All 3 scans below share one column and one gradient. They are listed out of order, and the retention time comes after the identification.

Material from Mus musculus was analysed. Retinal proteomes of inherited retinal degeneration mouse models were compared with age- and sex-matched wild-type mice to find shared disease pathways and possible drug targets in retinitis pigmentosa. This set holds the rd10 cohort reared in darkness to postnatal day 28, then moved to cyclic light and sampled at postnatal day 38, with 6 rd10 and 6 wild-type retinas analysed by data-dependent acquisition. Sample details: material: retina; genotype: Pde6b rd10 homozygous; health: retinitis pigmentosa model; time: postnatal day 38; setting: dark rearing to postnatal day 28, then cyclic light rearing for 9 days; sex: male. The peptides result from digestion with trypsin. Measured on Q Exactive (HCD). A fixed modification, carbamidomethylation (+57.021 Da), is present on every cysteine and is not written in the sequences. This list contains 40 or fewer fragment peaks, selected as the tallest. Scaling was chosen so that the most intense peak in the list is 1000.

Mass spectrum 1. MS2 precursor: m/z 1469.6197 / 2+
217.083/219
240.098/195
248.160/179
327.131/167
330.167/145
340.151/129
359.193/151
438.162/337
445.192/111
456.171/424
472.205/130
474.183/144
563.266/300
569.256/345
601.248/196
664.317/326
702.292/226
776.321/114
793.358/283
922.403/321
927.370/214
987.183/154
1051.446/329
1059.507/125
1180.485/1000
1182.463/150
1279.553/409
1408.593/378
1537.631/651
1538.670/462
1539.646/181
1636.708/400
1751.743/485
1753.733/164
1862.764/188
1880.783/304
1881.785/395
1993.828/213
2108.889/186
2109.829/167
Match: EQSELDQDLEDVEEVEEEETGEETK
Estimated confidence: firm
Assigned peaks: 217.083 is int. SE, 240.098 is b2-H2O, 248.160 is y2, 327.131 is b3-H2O, 330.167 is int. SEL, 359.193 is y3-H2O, 445.192 is int. SELD, 456.171 is b4-H2O, 472.205 is int. LDQD, 474.183 is b4, 563.266 is y5, 569.256 is b5-H2O, 664.317 is y6, 702.292 is b6, 776.321 is y7-NH3, 793.358 is y7, 922.403 is y8, 927.370 is b8-H2O, 1051.446 is y9, 1180.485 is y10, 1279.553 is y11, 1408.593 is y12, 1537.631 is y13, 1636.708 is y14, 1751.743 is y15, 1862.764 is y16-H2O, 1880.783 is y16, 1881.785 is y16 M+1, 2108.889 is y18
RT: 113.0 min

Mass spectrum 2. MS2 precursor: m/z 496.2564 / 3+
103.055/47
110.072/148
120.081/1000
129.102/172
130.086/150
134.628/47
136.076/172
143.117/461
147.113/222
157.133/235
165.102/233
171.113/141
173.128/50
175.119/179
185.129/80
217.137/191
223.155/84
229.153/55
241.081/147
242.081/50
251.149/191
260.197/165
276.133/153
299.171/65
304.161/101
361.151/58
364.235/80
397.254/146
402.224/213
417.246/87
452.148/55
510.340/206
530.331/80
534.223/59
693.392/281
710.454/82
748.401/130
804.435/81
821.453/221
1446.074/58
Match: FQEEENSLLHLK
Estimated confidence: firm
Assigned peaks: 110.072 is imm. H, 120.081 is imm. F, 129.102 is y1-H2O, 130.086 is y1-NH3, 147.113 is y1, 260.197 is y2, 276.133 is b2, 364.235 is int. LLH, 397.254 is y3, 510.340 is y4, 534.223 is b4, 710.454 is y6
RT: 73.9 min

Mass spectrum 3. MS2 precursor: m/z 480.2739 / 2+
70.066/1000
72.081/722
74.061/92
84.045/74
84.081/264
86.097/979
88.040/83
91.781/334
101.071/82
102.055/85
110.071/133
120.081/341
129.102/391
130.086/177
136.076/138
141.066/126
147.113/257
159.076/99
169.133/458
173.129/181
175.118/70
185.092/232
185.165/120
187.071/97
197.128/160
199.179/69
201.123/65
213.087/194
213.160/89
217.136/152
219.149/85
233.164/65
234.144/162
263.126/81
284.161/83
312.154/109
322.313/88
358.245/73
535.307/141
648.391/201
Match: DPVLSTISK
Estimated confidence: firm
Assigned peaks: 70.066 is imm. P, 72.081 is imm. V, 74.061 is imm. T, 84.081 is imm. K-NH3, 86.097 is imm. L/I, 88.040 is a1, 129.102 is y1-H2O, 130.086 is y1-NH3, 147.113 is y1, 169.133 is int. PV-CO, 173.129 is int. LS-CO, 185.092 is a2, 185.165 is int. VL-CO, 197.128 is int. PV, 201.123 is int. LS, 213.087 is b2, 213.160 is int. VL, 234.144 is y2, 284.161 is a3, 312.154 is b3, 535.307 is y5, 648.391 is y6
RT: 52.7 min